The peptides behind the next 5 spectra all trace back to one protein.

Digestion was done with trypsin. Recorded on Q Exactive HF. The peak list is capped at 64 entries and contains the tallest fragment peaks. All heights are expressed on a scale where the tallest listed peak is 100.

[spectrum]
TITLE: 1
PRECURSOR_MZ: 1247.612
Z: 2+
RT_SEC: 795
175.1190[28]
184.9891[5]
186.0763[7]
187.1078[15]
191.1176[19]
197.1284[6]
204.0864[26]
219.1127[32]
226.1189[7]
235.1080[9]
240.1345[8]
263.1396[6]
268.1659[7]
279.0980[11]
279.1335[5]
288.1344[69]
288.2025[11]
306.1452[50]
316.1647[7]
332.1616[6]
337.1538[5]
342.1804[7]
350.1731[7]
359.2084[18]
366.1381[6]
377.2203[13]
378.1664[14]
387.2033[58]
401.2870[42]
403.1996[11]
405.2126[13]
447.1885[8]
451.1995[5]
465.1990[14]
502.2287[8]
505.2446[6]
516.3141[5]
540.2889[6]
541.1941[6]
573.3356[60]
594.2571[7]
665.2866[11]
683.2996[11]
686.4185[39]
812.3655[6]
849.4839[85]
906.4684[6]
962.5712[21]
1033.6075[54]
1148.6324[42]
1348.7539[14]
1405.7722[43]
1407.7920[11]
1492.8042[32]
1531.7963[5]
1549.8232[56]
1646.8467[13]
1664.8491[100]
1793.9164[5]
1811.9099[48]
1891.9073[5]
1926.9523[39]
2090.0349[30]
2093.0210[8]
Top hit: AFSVYDFDGSGTVDAIYLGDLLR
Estimated probability: 99%
Assignments:
175.12: y1
288.20: y2
401.29: y3
516.31: y4
573.34: y5
686.42: y6
849.48: y7
962.57: y8
1033.61: y9
1148.63: y10
1348.75: y12
1405.77: y13
1492.80: y14
1549.82: y15
1664.85: y16
1811.91: y17
906.47: y17²⁺
1926.95: y18
219.11: b2
306.15: b3
405.21: b4
683.30: b6
1531.80: y15-H2O
1646.85: y16-H2O
1793.92: y17-H2O
288.13: b3-H2O
387.20: b4-H2O
665.29: b6-H2O
812.37: b7-H2O
191.12: a2
377.22: a4
187.11: internal SV
235.11: internal FS
263.14: internal VY
279.10: internal YD
332.16: internal SVY-H2O
350.17: internal SVY
378.17: internal VYD
465.20: internal SVYD
541.19: internal YDFD

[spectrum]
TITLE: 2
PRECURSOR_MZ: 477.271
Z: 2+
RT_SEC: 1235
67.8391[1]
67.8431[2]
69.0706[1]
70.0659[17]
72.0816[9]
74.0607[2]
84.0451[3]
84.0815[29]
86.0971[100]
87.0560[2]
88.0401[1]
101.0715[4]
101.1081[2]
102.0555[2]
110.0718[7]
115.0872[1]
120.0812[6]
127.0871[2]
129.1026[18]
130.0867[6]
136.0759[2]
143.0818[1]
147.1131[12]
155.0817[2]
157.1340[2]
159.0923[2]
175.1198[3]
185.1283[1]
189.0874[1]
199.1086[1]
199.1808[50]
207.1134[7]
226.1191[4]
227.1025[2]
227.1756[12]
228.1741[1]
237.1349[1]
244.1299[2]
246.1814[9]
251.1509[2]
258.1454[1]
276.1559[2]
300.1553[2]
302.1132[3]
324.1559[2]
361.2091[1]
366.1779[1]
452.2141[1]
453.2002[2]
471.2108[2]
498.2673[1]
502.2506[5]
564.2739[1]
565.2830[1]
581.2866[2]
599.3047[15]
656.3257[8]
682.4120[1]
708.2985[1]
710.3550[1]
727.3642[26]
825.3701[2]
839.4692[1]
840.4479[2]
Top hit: LIAGPPEEK
Estimated probability: 99%
Assignments:
147.11: y1
276.16: y2
502.25: y4
599.30: y5
300.16: y5²⁺
656.33: y6
727.36: y7
840.45: y8
227.18: b2
129.10: y1-H2O
130.09: y1-NH3
258.15: y2-H2O
199.18: a2
127.09: internal GP-CO
155.08: internal GP
157.13: internal IA-CO
185.13: internal IA
199.11: internal PE-CO
226.12: internal AGP
227.10: internal PE
324.16: internal PPE
453.20: internal PPEE
70.07: Imm-P
84.05: Imm-E-H2O
84.08: Imm-K-NH3
86.10: Imm-L/I
101.11: Imm-K
102.06: Imm-E

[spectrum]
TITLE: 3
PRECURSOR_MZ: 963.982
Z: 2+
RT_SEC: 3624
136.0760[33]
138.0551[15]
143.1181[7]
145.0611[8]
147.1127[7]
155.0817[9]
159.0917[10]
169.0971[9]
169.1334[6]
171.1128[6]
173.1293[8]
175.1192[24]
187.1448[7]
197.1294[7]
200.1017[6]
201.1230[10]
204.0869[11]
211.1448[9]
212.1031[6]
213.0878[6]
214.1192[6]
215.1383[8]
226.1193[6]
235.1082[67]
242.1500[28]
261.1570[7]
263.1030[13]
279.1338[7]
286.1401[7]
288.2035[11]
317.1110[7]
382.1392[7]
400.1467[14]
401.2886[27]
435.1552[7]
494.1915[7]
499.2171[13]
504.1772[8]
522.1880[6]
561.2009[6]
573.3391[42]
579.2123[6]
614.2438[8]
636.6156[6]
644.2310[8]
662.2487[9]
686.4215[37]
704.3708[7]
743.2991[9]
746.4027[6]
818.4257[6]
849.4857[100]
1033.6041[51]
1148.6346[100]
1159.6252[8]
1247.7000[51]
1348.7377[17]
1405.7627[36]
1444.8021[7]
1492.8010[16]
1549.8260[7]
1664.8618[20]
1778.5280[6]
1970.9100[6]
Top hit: DFDGSGTVDAIYLGDLLR
Estimated probability: 99%
Assignments:
175.12: y1
288.20: y2
401.29: y3
573.34: y5
686.42: y6
849.49: y7
1033.60: y9
1148.63: y10
1247.70: y11
1348.74: y12
1405.76: y13
1492.80: y14
1549.83: y15
1664.86: y16
263.10: b2
435.16: b4
522.19: b5
579.21: b6
504.18: b5-H2O
561.20: b6-H2O
662.25: b7-H2O
235.11: a2
494.19: a5
143.12: internal LG-CO
145.06: internal GS
171.11: internal LG
173.13: internal TV-CO
201.12: internal TV
286.14: internal VDA
317.11: internal DGSG
136.08: Imm-Y

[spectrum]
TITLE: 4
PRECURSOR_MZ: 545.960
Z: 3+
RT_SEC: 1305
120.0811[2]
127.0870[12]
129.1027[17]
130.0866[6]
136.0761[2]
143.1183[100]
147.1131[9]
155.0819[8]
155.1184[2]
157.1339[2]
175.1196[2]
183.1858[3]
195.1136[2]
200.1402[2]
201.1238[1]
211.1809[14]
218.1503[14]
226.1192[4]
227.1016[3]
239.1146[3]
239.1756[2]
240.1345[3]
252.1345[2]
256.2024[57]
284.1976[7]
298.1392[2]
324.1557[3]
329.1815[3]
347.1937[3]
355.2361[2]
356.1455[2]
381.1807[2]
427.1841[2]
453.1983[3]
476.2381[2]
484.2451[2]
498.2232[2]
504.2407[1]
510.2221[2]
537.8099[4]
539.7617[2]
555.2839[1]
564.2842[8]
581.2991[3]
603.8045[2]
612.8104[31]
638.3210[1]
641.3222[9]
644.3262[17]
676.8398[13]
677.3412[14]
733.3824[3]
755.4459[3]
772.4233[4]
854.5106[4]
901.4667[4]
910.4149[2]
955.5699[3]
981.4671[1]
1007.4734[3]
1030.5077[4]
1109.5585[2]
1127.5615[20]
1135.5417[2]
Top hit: (+57.02)-LIAGPPEEKPAEEAK
Estimated probability: 85%
Other possibilities: anything else (15%)
Assignments:
147.11: y1
218.15: y2
347.19: y3
476.24: y4
644.33: y6
772.42: y7
901.47: y8
1030.51: y9
1127.56: y10
564.28: y10²⁺
612.81: y11²⁺
641.32: y12²⁺
676.84: y13²⁺
733.38: y14²⁺
284.20: b2
355.24: b3
129.10: y1-H2O
130.09: y1-NH3
200.14: y2-H2O
201.12: y2-NH3
329.18: y3-H2O
1109.56: y10-H2O
555.28: y10-H2O²⁺
603.80: y11-H2O²⁺
143.12: a1
256.20: a2
127.09: internal GP-CO
155.08: internal GP
195.11: internal PP
226.12: internal AGP
227.10: internal PE
252.13: internal GPP
298.14: internal PAE
324.16: internal PPE
356.15: internal PEE
381.18: internal GPPE
427.18: internal PAEE
453.20: internal PPEE
484.25: internal PEEK
498.22: internal PAEEA
581.30: internal PPEEK
677.34: y13²⁺ isotope

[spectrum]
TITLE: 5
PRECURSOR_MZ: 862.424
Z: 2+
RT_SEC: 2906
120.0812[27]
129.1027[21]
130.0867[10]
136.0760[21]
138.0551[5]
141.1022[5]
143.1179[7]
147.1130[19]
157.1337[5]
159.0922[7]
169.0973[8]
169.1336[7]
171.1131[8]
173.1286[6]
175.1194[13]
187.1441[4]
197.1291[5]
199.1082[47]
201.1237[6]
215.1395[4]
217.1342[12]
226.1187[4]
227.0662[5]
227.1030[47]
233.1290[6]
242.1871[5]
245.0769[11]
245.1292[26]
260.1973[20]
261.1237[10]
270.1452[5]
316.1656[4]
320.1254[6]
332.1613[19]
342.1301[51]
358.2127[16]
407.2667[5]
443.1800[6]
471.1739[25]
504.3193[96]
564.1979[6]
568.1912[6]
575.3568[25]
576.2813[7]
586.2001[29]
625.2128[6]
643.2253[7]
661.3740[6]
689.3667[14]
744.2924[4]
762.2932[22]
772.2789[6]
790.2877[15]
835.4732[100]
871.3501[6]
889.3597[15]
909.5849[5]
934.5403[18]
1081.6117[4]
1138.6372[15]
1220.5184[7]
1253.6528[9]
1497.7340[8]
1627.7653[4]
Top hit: PEDEDGFVPYAPFLK
Estimated probability: 99%
Assignments:
147.11: y1
260.20: y2
407.27: y3
504.32: y4
575.36: y5
835.47: y7
934.54: y8
1081.61: y9
1138.64: y10
1253.65: y11
1497.73: y13
227.10: b2
342.13: b3
471.17: b4
586.20: b5
643.23: b6
790.29: b7
889.36: b8
1220.52: b11
129.10: y1-H2O
130.09: y1-NH3
242.19: y2-H2O
568.19: b5-H2O
625.21: b6-H2O
772.28: b7-H2O
871.35: b8-H2O
199.11: a2
443.18: a4
762.29: a7
141.10: internal AP-CO
169.10: internal AP
169.13: internal VP-CO
197.13: internal VP
217.13: internal PF-CO
227.07: internal ED-H2O
233.13: internal PY-CO
245.08: internal ED
245.13: internal PF
261.12: internal PY
316.17: internal APF
320.13: internal DGF
332.16: internal PYA
358.21: internal PFL
576.28: internal PYAPF
689.37: internal PYAPFL
120.08: Imm-F
136.08: Imm-Y

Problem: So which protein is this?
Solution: Myosin light chain alkali (A0A9E7YV02, Locusta migratoria).

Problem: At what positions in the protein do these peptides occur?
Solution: AFSVYDFDGSGTVDAIYLGDLLR (15-37), DFDGSGTVDAIYLGDLLR (20-37), PEDEDGFVPYAPFLK (132-146), LIAGPPEEK (148-156), LIAGPPEEKPAEEAK (148-162).

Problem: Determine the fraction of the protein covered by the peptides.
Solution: 53 of its 162 residues (33%).